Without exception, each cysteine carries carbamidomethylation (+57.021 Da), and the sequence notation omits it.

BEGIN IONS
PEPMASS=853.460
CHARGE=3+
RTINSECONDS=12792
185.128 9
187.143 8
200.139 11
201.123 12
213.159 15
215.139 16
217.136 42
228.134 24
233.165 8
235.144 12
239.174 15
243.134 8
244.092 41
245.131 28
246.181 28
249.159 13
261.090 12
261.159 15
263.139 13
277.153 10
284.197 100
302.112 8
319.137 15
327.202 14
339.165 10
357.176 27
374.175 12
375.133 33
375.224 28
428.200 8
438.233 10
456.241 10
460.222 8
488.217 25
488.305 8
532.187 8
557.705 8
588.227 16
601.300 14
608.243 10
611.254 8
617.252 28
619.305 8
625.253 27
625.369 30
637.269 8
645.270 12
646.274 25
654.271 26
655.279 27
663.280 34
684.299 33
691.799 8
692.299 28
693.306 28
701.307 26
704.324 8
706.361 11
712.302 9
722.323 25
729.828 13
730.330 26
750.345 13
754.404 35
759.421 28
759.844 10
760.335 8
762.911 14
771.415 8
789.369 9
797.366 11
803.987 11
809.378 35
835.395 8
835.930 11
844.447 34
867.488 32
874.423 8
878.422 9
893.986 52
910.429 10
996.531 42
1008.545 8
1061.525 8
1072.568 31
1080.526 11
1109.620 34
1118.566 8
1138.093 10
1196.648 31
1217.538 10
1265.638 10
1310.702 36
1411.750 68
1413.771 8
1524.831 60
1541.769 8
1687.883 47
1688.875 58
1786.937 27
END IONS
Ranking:
- AVLMENIVYLTNSLELEHIEVK isolated at M+1 (85%)
- anything else (15%)
Elemental formula: C115H189N27O36S
Calculated mass: 2556.3509 Da
Matched intensity: 46%
Backbone bonds with an ion: 15 of 21
Protein match: Leucine--tRNA ligase, cytoplasmic (LARS1, Q9P2J5)
Organism: Homo sapiens
Measured neutral mass: 2557.358 Da (M+1 peak)
Residues whose order the peaks leave open: A1-L3, M4-I7, V21-K22
Peak annotations:
284.197,b3+
1411.750,y12+
1524.831,y13+
1688.875,y14+ M+1
893.986,y15++
1687.883,y14+
996.531,y8+
1310.702,y11+
754.404,y6+
844.447,y14++
1109.620,y9+
375.133,int(MEN)
867.488,y7+
1196.648,y10+
625.369,y5+
375.224,y3+
246.181,y2+
357.176,int(ENI)
1786.937,y15+
488.217,int(LMEN)
327.202,int(NIV)
762.911,y13++
374.175,int(LME)
706.361,y12++
835.930,y14-NH3++
456.241,int(ENIV)
339.165,int(ENI-H2O)
771.415,b7+
488.305,y4+

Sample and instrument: The sample comes from Homo sapiens. Sample conditions: material: cultured cells; medium: RPMI 1640 with 10% fetal calf serum. The peptides result from digestion with trypsin. Peptides were fragmented with HCD.